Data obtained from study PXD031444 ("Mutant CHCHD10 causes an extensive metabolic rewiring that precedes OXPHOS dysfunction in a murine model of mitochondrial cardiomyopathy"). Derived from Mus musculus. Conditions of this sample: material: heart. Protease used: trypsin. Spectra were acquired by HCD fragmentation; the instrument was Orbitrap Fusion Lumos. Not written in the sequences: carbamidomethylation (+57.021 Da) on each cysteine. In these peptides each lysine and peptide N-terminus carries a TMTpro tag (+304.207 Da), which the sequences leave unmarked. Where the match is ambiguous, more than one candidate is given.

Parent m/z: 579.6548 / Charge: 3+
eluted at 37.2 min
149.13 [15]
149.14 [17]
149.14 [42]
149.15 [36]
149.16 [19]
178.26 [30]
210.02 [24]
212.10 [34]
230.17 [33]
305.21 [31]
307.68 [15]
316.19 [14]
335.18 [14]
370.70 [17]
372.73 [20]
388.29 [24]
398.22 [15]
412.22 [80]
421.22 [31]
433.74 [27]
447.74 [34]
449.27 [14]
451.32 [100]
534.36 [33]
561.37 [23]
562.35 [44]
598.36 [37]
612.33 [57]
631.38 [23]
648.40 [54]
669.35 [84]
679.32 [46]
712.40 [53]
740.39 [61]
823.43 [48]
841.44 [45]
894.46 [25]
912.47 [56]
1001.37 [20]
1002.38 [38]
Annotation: 451.32: y1 +K, 598.36: y2 +M[Oxidation], 712.40: y3 +N, 449.27: b2 +SG, 612.33: b3 +Y, 669.35: b4 +G, 740.39: b5 +A, 841.44: b6 +T, 912.47: b7 +A, 534.36: y2-CH4SO, 648.40: y3-CH4SO, 823.43: b6-H2O, 894.46: b7-H2O, 305.21: whole tag
First choice: SGYGATALNM[Oxidation]K
Conf.: high, 99%
Molecular formula: C63[13C]14H127N15[15N]4O23S; Calculated mass: 1735.9424 Da; Mass error: +0.1 ppm; Bond coverage: 9 of 10; From protein: NAD(P)H oxidoreductase RTN4IP1, mitochondrial (Rtn4ip1, Q924D0); Residues: 92-102